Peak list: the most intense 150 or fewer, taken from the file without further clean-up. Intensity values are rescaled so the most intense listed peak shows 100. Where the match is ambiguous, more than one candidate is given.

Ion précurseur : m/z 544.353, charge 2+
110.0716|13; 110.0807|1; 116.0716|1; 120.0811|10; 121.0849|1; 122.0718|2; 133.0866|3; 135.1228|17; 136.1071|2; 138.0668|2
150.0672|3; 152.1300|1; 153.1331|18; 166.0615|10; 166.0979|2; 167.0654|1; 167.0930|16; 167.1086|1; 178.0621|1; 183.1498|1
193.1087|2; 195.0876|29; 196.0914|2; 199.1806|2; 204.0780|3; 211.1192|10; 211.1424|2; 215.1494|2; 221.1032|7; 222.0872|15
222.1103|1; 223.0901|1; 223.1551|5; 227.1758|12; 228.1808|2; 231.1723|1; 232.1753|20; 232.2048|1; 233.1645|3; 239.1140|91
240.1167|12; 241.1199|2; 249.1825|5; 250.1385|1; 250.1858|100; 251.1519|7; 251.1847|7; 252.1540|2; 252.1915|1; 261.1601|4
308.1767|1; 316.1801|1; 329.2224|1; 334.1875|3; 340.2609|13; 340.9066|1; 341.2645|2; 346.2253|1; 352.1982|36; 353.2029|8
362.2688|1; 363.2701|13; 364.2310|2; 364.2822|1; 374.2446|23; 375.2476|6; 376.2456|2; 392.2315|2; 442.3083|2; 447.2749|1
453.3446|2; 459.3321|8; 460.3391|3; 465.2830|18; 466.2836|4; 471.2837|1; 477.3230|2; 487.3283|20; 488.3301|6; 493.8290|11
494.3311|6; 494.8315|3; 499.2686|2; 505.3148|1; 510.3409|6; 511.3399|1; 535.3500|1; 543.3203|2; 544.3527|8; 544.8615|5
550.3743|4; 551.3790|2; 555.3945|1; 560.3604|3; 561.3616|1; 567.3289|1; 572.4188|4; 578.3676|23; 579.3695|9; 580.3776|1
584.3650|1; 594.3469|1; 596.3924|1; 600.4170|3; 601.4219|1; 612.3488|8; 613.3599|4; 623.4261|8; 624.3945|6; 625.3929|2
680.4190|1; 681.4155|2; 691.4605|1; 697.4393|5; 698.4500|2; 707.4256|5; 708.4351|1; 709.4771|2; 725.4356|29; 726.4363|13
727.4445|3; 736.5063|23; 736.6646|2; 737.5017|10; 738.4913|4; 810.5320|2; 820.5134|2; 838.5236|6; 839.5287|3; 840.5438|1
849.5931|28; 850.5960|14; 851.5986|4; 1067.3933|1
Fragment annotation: H immonium (110.0716), F immonium (120.0811), F immonium M+1 (121.0849), y1-18 (135.1228), y1-17 (136.1071), y1 (153.1331), int LP-28 (183.1498), int IL-28 (199.1806), a2 (211.1192), int LP (211.1424), b2-18 (221.1032), int HI-28 (223.1551), int IL (227.1758), int IL M+1 (228.1808), y2-18 (232.1753), int LF-28 (233.1645), b2 (239.1140), b2 M+1 (240.1167), b2 M+2 (241.1199), y2 (250.1858), int HI (251.1519), int HI M+1 (252.1540), int LF (261.1601), b3-18 (334.1875), int ILL (340.2609), int ILL M+1 (341.2645), b3 (352.1982), b3 M+1 (353.2029), y3 (363.2701), int LLF (374.2446), int LLF M+1 (375.2476), b4-18 (447.2749), b4 (465.2830), b4 M+1 (466.2836), int HILL (477.3230), int ILLF (487.3283), int ILLF M+1 (488.3301), y8^2+ (493.8290), y8^2+ M+1 (494.3311), y8^2+ M+2 (494.8315), y4 (510.3409), y4 M+1 (511.3399), precursor-18^2+ (535.3500), precursor^2+ (544.3527), a5 (550.3743), a5 M+1 (551.3790), b5-18 (560.3604), b5-18 M+1 (561.3616), b5 (578.3676), b5 M+1 (579.3695), b5 M+2 (580.3776), y5 (623.4261), a6 (697.4393), b6-18 (707.4256), b6-18 M+1 (708.4351), b6 (725.4356), b6 M+1 (726.4363), b6 M+2 (727.4445), y6 (736.5063), b7-18 (820.5134), b7 (838.5236), b7 M+1 (839.5287), y7 (849.5931), y7 M+1 (850.5960), y7 M+2 (851.5986)
Ranking: {"THILLFLPK[+6.0201]": "secure"}
Matched intensity: 77%
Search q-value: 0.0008
Neutral mass: 1086.691 Da

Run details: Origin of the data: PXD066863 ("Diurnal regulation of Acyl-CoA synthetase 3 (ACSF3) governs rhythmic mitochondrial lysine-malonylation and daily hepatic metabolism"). Species: Mus musculus. The sample: material: liver; genotype: Acsf3 knockdown (sh-Acsf3); time: 21 hour; extract: anti-malonyl-lysine antibody enrichment; spike-in: heavy SILAC liver reference mix. Enzymatic digestion was performed using trypsin. Mass spectrometer: Orbitrap Exploris 480. Fragmentation method: HCD.